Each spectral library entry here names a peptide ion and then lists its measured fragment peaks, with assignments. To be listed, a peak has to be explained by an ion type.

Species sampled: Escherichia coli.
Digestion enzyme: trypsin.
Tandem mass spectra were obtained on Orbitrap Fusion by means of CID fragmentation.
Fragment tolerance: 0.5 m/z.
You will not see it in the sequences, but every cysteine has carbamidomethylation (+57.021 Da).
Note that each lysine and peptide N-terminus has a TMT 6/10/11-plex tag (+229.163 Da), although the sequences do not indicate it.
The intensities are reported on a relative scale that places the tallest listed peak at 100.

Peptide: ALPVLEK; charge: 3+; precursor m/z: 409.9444
253.2:17.9 y2++
305.6:11.6 b4++
309.8:86.2 y3++
362.3:100.0 b5++
376.3:60.6 y1
377.5:9.7 y1 iso1
426.8:34.3 b6++
505.2:82.5 y2
610.4:93.0 b4
611.4:29.7 b4 iso1
618.4:17.8 y3
723.5:23.1 b5
724.5:5.8 b5 iso1
Est. probability: 0.95

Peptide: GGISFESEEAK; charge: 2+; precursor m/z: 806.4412
344.2:22.8 b2
376.2:29.1 y1
429.3:31.0 a3 or y2-H2O
447.3:55.9 y2
457.2:36.7 b3
544.2:34.8 b4
576.2:39.7 y3
673.3:11.0 b5-H2O
691.4:34.1 b5
705.3:13.8 y4
774.4:31.5 y5-H2O
792.4:95.7 y5
793.5:16.1 y5 iso1
797.4:89.4 precursor-H2O++
820.4:59.9 b6
907.4:17.6 b7
921.4:42.8 y6
1036.4:55.1 b8
1068.6:48.8 y7
1155.6:100.0 y8
1156.6:15.0 y8 iso1
1165.5:94.7 b9
1236.6:45.2 b10
1268.7:15.3 y9
1325.7:18.8 y10
Est. probability: 0.99

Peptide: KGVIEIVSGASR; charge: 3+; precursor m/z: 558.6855
372.1:57.0 y4-H2O or b3++
428.7:26.5 b4++
477.1:36.7 y5
493.3:100.0 b5++
549.8:62.4 b6++
552.9:90.3 precursor-H2O+++
576.2:37.9 y6
599.4:38.9 b7++
689.3:28.8 y7
741.4:29.0 b11-H2O++
818.4:30.5 y8
931.5:26.8 y9
Est. probability: 0.99